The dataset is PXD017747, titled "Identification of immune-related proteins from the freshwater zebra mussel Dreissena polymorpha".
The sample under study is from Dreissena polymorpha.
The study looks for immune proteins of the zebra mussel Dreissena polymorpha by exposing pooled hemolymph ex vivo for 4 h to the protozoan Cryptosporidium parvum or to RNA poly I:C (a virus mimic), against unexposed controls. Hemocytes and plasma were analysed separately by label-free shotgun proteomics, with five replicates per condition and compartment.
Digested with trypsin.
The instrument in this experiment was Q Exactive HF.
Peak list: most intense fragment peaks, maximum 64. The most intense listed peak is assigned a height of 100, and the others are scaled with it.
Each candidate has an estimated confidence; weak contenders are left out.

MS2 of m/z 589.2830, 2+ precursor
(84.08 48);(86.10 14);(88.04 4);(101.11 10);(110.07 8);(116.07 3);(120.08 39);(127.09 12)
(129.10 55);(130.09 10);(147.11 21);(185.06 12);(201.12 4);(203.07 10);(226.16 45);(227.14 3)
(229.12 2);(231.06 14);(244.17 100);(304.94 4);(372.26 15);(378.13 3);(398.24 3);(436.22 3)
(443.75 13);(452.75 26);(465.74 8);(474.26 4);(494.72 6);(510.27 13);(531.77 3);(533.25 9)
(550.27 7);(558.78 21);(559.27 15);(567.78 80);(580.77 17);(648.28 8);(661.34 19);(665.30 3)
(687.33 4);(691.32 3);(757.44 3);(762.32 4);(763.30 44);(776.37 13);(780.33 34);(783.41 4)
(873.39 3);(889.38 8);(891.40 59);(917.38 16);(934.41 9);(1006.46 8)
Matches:
  DDFNRDK(carb)PK - strong, 90%
Mods: carbamylation on K7; Precursor mass error: -0.8 ppm; Cleavages seen: 7 of 8; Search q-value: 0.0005; Protein: Reelin (DPMN_131701, A0A9D4FR46); Position in protein: 605-613; Observed mass: 1176.551 Da
Fragment ions: 84.08 [K-NH3 immonium], 88.04 [a1], 101.11 [K immonium], 120.08 [F immonium], 129.10 [y1-H2O], 130.09 [y1-NH3], 147.11 [y1], 203.07 [a2], 226.16 [y2-H2O], 227.14 [y2-NH3], 231.06 [b2], 244.17 [y2], 378.13 [b3], 398.24 [y3-NH3], 465.74 [y7-NH3++], 474.26 [y7++], 531.77 [y8++], 533.25 [int DFNR], 580.77 [parent-NH3++], 648.28 [b5], 763.30 [b6], 783.41 [y6-NH3], 917.38 [b7-NH3], 934.41 [b7]